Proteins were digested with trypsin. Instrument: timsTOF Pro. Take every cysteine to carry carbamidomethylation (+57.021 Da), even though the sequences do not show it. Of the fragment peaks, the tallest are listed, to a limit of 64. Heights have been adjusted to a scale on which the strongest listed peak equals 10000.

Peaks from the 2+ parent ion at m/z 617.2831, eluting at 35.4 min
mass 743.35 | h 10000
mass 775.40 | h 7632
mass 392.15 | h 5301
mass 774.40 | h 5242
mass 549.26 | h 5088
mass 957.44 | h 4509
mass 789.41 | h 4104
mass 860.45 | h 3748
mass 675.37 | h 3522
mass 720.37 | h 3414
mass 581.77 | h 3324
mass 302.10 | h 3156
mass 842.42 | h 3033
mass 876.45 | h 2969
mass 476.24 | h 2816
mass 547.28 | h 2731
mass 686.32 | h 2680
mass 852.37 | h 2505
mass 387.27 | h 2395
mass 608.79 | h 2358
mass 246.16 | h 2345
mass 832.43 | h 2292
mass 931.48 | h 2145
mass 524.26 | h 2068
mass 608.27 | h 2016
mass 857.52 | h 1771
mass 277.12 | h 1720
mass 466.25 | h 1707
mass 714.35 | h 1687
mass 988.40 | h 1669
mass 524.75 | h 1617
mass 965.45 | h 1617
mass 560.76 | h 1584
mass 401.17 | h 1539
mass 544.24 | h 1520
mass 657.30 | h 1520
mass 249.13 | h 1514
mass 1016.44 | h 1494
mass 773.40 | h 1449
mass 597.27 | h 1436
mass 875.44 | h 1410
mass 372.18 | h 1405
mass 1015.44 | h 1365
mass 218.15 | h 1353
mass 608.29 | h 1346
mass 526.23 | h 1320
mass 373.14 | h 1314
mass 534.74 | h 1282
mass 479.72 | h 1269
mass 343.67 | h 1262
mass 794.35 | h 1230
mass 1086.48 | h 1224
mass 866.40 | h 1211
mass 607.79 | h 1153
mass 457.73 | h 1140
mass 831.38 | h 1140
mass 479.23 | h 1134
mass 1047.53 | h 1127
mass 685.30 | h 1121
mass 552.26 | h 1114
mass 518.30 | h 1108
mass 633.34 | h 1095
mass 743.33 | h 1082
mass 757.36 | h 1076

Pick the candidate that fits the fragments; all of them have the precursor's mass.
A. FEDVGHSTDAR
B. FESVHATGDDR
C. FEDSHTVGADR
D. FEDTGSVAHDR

Candidate A: FEDVGHSTDAR.

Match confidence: almost certain
What each peak is:
- 246.16: y2+
- 549.26: y5+
- 686.32: y6+
- 343.67: y6++
- 743.35: y7+
- 372.18: y7++
- 842.42: y8+
- 957.44: y9+
- 479.23: y9++
- 1086.48: y10+
- 277.12: b2+
- 392.15: b3+
- 685.30: b6+
- 988.40: b9+
- 534.74: y10-H2O++
- 249.13: a2+
- 657.30: a6+
- 608.27: prec-H2O++
- 401.17: internal-EDVG